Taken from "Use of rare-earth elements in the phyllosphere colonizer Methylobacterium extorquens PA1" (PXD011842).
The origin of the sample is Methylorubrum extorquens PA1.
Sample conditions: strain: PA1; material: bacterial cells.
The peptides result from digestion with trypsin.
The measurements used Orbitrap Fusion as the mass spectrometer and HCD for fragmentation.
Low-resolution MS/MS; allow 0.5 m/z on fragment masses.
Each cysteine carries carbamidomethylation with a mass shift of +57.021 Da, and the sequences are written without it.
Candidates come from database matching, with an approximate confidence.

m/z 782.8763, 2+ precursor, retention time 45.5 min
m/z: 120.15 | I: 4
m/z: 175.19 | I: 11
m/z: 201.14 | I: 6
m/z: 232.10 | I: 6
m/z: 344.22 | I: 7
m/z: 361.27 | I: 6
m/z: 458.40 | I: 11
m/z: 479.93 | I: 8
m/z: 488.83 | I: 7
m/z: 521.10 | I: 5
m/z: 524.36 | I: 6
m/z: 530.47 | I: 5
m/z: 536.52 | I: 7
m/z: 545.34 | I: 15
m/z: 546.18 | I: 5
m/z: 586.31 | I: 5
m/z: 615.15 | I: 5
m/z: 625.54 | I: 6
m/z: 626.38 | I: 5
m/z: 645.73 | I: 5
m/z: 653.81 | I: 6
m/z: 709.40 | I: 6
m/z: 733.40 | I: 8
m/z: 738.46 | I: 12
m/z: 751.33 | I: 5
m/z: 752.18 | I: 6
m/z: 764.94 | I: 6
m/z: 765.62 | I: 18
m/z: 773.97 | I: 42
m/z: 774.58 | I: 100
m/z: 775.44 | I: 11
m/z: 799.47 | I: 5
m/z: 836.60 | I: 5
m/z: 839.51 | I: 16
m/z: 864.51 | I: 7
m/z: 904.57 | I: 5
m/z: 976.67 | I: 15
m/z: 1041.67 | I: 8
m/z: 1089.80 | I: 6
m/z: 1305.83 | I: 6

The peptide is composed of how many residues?
13 residues in total.

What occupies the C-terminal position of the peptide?
R = arginine.

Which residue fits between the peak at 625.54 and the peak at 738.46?
With a residue mass of 113.08, leucine or isoleucine (L/I) matches the gap of 112.92.

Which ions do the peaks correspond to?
{"parent-H2O²⁺": 773.97, "y(7)": 839.51, "y(9)²⁺": 545.34, "y(8)": 976.67, "y(6)": 738.46, "y(1)": 175.19, "b(4)-H2O": 458.40, "b(9)": 1041.67, "y(8)-H2O²⁺": 479.93, "y(8)²⁺": 488.83, "y(9)-H2O²⁺": 536.52, "a(2)": 232.10, "y(5)": 625.54, "y(9)": 1089.80, "y(4)": 524.36, "b(6)-NH3": 709.40, "y(11)": 1305.83, "a(7)": 799.47}

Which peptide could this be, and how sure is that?
1. QMTDLHTLTYGER (secure)